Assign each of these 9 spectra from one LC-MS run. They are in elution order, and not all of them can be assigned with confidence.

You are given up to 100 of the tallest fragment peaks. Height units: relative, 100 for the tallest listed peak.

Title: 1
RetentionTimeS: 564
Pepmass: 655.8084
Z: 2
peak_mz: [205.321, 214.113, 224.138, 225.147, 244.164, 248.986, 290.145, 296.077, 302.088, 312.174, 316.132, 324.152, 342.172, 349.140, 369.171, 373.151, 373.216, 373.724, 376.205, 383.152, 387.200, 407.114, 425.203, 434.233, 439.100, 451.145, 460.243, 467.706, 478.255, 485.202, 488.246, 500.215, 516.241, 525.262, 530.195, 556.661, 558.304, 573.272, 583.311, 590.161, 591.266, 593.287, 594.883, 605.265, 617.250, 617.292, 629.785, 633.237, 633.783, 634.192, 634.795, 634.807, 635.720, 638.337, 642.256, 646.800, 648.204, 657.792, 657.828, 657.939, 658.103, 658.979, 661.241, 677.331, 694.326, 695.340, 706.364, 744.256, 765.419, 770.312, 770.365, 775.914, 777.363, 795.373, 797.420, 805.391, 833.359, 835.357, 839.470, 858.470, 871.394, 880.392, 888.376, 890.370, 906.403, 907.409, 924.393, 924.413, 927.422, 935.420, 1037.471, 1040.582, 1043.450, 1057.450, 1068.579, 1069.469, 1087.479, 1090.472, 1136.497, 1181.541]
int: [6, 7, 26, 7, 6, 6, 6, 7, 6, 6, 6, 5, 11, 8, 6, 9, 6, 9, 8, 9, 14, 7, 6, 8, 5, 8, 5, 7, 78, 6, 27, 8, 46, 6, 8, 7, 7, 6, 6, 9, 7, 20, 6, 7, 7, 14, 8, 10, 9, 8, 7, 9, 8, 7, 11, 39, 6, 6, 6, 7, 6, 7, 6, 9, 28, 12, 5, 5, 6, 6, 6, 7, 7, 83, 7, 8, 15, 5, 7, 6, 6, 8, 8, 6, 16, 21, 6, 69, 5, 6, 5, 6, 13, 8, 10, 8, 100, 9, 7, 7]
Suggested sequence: no confident match

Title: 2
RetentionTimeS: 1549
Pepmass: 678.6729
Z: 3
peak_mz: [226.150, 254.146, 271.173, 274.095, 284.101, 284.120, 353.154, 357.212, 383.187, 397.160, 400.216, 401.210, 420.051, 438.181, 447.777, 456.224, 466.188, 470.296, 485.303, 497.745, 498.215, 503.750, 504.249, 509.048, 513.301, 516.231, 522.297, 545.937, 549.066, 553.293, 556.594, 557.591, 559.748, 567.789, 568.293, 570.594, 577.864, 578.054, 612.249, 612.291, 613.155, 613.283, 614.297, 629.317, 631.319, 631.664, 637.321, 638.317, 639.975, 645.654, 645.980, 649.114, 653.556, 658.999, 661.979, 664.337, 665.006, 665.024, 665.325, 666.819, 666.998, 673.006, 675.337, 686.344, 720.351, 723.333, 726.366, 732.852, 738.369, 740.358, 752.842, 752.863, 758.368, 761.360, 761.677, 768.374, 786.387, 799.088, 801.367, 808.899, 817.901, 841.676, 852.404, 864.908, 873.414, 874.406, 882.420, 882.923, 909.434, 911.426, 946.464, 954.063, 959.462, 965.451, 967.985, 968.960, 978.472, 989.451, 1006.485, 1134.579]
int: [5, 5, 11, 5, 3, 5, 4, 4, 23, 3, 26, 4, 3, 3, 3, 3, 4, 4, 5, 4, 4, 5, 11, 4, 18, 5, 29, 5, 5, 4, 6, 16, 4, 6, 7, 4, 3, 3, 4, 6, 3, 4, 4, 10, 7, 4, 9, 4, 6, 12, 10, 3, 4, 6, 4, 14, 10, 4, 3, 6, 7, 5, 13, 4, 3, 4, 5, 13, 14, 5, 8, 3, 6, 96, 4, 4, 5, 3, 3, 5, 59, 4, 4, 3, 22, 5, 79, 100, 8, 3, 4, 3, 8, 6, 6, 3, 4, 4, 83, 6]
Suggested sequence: VK(carb)EIGDTNKPGNTDFSIR, probability 55%; alternatively (carb)-VKEIGDTNKPGNTDFSIR, probability 35%
The site of the modification is ambiguous.
Fragment annotation (best match): 522.30 is y4, 637.32 is y5, 738.37 is y6, 852.40 is y7, 909.43 is y8, 1006.49 is y9, 503.75 is y9++, 1134.58 is y10, 567.79 is y10++, 675.34 is y12++, 732.85 is y13++, 761.36 is y14++, 817.90 is y15++, 882.42 is y16++, 967.99 is y17++, 645.65 is y17+++, 271.17 is b2, 400.22 is b3, 513.30 is b4, 786.39 is b7, 720.35 is y6-H2O, 989.45 is y9-NH3, 666.82 is y12-NH3++, 752.84 is y14-NH3++, 808.90 is y15-H2O++, 873.41 is y16-H2O++, 959.46 is y17-NH3++, 254.15 is b2-NH3, 383.19 is b3-NH3, 553.29 is b5-NH3, 768.37 is b7-H2O, 864.91 is b16-H2O++, 485.30 is a4, 673.01 is precursor-NH3+++, 568.29 is y10++ M+1, 882.92 is y16++ M+1

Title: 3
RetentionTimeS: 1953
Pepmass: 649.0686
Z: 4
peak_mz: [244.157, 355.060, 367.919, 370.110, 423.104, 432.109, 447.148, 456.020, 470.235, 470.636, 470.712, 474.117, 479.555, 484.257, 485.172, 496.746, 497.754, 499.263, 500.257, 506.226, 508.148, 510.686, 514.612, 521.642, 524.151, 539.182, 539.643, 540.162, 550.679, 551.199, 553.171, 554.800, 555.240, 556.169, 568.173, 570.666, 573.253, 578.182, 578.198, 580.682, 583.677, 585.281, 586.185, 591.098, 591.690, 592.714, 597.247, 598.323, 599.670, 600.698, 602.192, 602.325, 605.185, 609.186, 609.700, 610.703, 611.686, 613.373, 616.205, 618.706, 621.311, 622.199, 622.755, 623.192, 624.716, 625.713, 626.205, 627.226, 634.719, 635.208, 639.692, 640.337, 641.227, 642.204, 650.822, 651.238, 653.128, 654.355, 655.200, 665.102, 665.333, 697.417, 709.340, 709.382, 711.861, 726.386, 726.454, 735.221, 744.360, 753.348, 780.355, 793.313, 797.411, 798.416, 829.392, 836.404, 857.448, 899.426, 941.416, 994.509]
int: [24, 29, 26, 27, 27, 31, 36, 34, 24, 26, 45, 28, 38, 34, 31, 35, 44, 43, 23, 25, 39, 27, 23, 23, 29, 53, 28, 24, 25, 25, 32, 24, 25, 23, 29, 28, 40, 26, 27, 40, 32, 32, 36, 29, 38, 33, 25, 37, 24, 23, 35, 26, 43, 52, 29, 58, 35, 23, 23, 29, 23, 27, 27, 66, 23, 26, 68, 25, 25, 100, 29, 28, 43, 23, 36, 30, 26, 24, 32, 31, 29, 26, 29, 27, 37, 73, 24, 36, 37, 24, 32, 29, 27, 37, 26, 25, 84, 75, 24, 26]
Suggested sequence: KLQC(cam)VDLHIISN(deam)DVC(cam)AQVHSQK, probability 75%; alternatively KLQC(cam)VDLHIISNDVC(cam)AQVHSQK as its M+1 isotope, probability 5%
Deamidation and a 13C precursor both add about 1 Da.
Fragment annotation (best match): 499.26 is y4, 598.32 is y5, 726.39 is y6, 797.41 is y7, 744.36 is b6, 857.45 is b7, 994.51 is b8, 497.75 is b8++, 654.36 is b11++, 711.86 is b12++, 470.24 is y8-H2O++, 470.71 is y8-NH3++, 602.33 is b10-NH3++

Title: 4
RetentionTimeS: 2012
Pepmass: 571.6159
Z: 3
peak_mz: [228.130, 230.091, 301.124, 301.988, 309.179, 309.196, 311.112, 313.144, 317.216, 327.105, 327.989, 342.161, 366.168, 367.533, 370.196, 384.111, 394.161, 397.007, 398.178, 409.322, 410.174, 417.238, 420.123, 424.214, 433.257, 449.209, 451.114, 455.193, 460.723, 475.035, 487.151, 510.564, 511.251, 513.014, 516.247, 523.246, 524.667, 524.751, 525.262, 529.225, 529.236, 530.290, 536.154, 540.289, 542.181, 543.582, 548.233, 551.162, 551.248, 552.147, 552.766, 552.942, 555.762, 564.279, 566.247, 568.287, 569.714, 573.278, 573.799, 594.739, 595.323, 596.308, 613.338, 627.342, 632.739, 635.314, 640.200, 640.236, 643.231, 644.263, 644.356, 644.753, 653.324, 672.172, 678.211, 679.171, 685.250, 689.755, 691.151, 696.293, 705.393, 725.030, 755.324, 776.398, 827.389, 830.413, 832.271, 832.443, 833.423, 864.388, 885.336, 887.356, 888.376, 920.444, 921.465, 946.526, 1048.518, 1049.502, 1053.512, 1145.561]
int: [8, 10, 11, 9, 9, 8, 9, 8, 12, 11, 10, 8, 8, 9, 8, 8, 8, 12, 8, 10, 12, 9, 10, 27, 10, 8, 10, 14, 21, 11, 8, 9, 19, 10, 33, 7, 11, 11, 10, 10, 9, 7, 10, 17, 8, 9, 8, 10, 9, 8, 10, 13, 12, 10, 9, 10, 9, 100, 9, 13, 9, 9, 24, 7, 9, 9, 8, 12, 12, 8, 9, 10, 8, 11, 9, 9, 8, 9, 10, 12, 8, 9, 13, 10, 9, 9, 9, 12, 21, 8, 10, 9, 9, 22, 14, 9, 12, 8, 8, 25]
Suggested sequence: GPWNLPQSGYSHLTR, probability 90%
Fragment annotation: 613.34 is y5, 776.40 is y6, 833.42 is y7, 920.44 is y8, 460.72 is y8++, 1048.52 is y9, 524.75 is y9++, 1145.56 is y10, 573.28 is y10++, 455.19 is b4, 568.29 is b5, 595.32 is y5-H2O, 596.31 is y5-NH3, 516.25 is y9-NH3++, 564.28 is y10-H2O++, 551.25 is b5-NH3, 540.29 is a5, 398.18 is PWN internal

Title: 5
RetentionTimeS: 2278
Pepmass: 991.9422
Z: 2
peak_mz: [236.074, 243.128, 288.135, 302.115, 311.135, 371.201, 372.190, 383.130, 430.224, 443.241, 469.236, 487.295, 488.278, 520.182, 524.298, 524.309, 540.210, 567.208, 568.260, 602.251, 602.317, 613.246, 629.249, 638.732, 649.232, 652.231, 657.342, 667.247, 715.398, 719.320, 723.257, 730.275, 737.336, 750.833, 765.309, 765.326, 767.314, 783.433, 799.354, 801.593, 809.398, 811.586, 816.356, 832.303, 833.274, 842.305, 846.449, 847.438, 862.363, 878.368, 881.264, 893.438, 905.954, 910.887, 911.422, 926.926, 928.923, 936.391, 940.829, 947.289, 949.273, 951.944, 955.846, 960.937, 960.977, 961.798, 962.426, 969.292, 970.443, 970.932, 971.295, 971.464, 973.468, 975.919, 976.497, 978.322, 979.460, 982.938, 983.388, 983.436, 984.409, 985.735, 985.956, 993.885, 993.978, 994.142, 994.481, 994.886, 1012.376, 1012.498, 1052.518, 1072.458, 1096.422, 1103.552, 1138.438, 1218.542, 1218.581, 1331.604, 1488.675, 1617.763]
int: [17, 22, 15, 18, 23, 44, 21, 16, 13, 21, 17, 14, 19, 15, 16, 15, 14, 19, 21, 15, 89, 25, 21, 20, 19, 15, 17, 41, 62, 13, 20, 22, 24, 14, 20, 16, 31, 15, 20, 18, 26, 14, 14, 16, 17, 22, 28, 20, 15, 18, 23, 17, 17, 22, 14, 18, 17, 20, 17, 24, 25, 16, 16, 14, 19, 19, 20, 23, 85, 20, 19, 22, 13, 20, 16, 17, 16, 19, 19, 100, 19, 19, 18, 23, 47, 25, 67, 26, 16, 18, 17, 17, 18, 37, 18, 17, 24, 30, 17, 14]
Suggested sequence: MSM(ox)K(carb)EVDEQMLNVQNK, probability 30%; alternatively M(ox)SMK(carb)EVDEQMLNVQNK, probability 10%
The site of the modification is ambiguous.
Fragment annotation (best match): 488.28 is y4, 602.32 is y5, 715.40 is y6, 846.45 is y7, 1103.55 is y9, 1218.58 is y10, 1617.76 is y13, 809.40 is y13++, 765.33 is b6, 371.20 is y3-H2O, 372.19 is y3-NH3, 302.12 is b3-CH4SO, 520.18 is b4-NH3, 649.23 is b5-NH3, 816.36 is b7-CH4SO, 737.34 is a6, 982.94 is precursor-H2O++, 983.44 is precursor-NH3++

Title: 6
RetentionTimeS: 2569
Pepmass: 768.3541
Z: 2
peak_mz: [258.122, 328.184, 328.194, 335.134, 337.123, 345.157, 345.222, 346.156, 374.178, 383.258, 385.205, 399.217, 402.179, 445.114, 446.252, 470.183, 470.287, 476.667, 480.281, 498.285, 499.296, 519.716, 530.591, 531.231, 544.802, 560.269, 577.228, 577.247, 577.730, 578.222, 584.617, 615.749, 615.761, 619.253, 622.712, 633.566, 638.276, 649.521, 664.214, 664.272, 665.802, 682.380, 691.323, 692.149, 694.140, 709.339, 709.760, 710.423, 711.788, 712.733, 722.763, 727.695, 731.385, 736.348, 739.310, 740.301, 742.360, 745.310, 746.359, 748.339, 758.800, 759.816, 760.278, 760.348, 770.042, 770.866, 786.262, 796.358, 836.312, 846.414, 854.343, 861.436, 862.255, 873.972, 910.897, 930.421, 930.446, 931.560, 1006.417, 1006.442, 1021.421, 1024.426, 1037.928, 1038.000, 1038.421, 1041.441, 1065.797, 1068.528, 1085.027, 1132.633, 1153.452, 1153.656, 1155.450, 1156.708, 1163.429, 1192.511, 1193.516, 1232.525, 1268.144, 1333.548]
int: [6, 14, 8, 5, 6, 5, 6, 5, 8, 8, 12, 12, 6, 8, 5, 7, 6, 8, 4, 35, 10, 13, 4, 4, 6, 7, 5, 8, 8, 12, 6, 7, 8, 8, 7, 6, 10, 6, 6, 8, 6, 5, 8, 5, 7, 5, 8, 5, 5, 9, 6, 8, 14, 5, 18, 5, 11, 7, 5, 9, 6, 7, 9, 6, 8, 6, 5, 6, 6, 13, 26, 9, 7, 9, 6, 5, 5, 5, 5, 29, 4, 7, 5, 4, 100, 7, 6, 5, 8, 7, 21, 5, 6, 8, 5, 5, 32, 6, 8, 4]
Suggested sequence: AVVLDPSN(deam)GFNMDR, probability 50%
Fragment annotation: 739.31 is y6, 854.34 is y7, 1038.42 is y9, 519.72 is y9++, 1153.45 is y10, 577.23 is y10++, 383.26 is b4, 498.29 is b5, 682.38 is b7, 664.27 is y5-H2O, 480.28 is b5-H2O, 328.18 is VLD internal

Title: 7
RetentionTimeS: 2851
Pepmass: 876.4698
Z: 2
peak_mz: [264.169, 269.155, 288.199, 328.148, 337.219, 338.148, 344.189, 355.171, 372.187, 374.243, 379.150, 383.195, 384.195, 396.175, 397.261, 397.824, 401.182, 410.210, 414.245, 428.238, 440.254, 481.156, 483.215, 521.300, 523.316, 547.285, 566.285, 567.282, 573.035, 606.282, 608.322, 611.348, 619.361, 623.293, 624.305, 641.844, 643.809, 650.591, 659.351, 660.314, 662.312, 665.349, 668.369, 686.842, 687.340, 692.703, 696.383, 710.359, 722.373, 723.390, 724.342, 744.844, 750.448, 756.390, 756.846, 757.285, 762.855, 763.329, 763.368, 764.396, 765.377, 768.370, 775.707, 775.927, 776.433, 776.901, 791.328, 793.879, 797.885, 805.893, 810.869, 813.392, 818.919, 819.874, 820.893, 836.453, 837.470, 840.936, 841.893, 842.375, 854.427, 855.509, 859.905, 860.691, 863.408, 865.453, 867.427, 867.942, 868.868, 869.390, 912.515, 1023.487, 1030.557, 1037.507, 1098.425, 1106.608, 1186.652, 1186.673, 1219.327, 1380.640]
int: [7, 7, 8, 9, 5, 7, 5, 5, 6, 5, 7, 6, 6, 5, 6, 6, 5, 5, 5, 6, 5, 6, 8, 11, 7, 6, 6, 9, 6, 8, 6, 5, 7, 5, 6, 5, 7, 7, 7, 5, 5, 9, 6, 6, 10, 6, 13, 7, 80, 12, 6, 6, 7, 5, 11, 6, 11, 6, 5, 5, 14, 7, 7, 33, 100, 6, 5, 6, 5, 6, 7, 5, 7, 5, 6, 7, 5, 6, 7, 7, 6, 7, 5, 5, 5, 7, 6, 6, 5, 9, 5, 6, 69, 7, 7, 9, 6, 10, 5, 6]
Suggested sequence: SNPPGLGVPPPQTLQLH, probability 70%
Fragment annotation: 269.16 is y2, 611.35 is y5, 836.45 is y7, 1030.56 is y9, 1186.65 is y11, 775.93 is y15++, 566.29 is b6, 722.37 is b8, 641.84 is y12-NH3++, 379.15 is b4-NH3, 606.28 is b7-NH3, 867.94 is precursor-NH3++, 521.30 is PPGLGV internal, 665.35 is PPQTLQ internal

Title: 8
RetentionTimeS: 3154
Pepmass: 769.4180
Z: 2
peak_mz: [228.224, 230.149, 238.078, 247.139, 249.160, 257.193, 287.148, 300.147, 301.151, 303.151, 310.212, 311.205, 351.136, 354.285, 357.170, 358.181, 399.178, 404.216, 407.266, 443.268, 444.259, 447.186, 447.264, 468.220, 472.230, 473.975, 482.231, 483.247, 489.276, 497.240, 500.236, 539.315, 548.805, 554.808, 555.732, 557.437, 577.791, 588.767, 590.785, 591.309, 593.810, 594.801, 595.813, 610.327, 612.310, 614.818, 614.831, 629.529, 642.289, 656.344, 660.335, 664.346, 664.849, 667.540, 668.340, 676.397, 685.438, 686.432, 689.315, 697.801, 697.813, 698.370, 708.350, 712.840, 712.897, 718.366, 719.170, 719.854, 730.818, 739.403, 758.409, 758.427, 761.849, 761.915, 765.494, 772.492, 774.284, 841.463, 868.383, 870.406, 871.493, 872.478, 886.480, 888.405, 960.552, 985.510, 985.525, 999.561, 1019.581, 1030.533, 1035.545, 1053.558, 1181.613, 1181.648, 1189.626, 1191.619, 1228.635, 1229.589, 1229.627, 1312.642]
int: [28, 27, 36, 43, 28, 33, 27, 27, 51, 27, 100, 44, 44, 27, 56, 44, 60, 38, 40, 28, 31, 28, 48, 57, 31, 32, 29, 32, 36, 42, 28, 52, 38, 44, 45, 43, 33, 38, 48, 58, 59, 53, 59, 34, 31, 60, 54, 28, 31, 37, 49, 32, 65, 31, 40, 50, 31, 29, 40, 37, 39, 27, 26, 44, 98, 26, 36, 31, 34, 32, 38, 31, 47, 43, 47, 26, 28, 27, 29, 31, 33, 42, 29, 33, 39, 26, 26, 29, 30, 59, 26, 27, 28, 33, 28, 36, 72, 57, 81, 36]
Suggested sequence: PLVPTC(cam)LPTPSLSR, probability 45%
Fragment annotation: 1030.53 is y9, 1228.64 is y11, 614.82 is y11++, 664.35 is y12++, 310.21 is b3, 407.27 is b4, 668.34 is b6, 444.26 is y4-H2O, 739.40 is y7-H2O

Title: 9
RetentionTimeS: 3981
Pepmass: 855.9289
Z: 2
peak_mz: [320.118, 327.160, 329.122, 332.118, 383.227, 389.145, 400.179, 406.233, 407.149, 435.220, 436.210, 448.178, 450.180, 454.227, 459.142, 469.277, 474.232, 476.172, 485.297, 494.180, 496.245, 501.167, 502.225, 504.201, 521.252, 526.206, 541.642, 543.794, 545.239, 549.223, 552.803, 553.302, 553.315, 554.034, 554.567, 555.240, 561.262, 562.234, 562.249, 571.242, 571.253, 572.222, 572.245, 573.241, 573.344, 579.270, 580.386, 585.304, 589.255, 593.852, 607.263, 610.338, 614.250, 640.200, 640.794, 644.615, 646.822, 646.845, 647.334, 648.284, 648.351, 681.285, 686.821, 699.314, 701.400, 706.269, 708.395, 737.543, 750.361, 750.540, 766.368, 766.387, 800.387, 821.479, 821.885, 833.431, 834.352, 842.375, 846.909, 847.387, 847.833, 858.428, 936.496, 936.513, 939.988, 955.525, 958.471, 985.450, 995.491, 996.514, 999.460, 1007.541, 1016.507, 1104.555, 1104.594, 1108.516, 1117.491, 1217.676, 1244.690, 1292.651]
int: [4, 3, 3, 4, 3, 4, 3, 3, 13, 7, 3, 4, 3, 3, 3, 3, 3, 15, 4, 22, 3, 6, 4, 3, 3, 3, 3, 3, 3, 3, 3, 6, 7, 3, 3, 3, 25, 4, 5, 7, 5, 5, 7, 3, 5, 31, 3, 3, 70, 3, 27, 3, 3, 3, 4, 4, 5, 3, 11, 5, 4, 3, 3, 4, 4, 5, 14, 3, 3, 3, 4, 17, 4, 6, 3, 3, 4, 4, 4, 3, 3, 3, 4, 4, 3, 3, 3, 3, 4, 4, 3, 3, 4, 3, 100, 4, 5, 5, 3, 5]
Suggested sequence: SGFDSIPADLGVIYTR, probability 75%; alternatively SGFDSIPADLGVLYTR, probability 15%
The I/L forms fit the peaks equally well.
Fragment annotation (best match): 708.40 is y6, 821.48 is y7, 936.51 is y8, 1007.54 is y9, 1104.59 is y10, 552.80 is y10++, 1217.68 is y11, 407.15 is b4, 494.18 is b5, 607.26 is b6, 543.79 is y10-H2O++, 389.15 is b4-H2O, 476.17 is b5-H2O, 589.26 is b6-H2O, 985.45 is b10-H2O, 579.27 is a6, 846.91 is precursor-H2O++, 320.12 is GFD internal, 454.23 is PADLG internal

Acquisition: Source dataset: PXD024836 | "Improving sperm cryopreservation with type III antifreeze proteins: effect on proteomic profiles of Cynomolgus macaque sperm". The protease here was trypsin. For these measurements the instrument was timsTOF Pro.